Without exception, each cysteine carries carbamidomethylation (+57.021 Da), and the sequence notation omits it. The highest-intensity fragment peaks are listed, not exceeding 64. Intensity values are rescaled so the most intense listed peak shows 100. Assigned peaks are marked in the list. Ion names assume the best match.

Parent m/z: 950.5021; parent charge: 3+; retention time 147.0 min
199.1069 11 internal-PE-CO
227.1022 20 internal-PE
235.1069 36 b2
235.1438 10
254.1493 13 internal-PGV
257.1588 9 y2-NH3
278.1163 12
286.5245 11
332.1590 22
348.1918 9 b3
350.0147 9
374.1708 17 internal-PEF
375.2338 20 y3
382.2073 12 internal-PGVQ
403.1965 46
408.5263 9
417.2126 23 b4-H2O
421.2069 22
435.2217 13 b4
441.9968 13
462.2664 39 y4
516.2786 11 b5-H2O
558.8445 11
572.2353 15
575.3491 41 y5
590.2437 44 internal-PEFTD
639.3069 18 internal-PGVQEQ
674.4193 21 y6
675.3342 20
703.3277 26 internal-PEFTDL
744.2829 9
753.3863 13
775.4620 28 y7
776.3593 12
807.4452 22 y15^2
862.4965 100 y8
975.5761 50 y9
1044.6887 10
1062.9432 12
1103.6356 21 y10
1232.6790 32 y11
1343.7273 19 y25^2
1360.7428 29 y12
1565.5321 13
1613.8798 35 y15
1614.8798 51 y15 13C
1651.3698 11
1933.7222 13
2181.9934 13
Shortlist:
1) YALSVPEFTDLPGVQEQLSTVLSTVR | near certain
Mods: none; Mass error: -0.5 ppm; Explained intensity: 72%; Backbone bonds with an ion: 15 of 25; Stretches of unproven order: V5-L11, P12-V14, T24-R26

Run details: The biological source of the sample is Sparus aurata. Experimental condition: material: skin mucus; treatment: hypoxia. Digestion protease: trypsin. Data acquired on Q Exactive.